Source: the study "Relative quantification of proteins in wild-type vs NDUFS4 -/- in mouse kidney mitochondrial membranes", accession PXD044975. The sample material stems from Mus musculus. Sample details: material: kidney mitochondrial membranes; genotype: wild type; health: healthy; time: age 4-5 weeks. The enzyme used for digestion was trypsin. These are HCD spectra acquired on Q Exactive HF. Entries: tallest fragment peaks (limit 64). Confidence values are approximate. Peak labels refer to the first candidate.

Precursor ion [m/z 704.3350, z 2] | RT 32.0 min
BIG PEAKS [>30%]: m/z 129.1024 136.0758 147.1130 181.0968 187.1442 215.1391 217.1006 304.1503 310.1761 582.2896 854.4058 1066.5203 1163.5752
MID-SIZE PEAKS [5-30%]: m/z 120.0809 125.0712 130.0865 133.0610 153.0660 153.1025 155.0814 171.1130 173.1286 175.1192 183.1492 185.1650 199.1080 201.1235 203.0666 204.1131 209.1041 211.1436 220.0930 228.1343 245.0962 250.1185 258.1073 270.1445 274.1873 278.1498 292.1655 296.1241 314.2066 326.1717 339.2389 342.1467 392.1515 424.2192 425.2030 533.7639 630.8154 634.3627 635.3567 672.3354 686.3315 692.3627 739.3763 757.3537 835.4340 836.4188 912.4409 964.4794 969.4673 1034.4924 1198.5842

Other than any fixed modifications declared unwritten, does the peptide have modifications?
Yes, as follows: oxidation on M1.

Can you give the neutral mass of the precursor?
First m/z − 1.00728, then × 2: 1406.655 Da.

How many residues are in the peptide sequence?
It has 13 residues.

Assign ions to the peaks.
y1-H2O (129.1024), y1-NH3 (130.0865), Y immonium (136.0758), y1 (147.1130), b2-CH4SO (181.0968), a2 (217.1006), b2 (245.0962), b3-CH4SO (278.1498), y2-H2O (292.1655), y2 (310.1761), internal PID (326.1717), b3 (342.1467), y3 (425.2030), y10 2+ (533.7639), y11 2+ (582.2896), y12 2+ (630.8154), parent-CH4SO 2+ (672.3354), y6 (692.3627), y8 (912.4409), y9 (969.4673), b11-CH4SO (1034.4924), y10 (1066.5203), y11 (1163.5752)

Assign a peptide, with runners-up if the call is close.
M[+15.9949]PPPGGYGPIDYK, 99%

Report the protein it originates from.
NADH dehydrogenase [ubiquinone] 1 alpha subcomplex subunit 13 (Ndufa13, Q9ERS2), residues 10 to 22.

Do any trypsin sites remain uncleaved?
Zero missed sites.

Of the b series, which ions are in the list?
b2 and b3.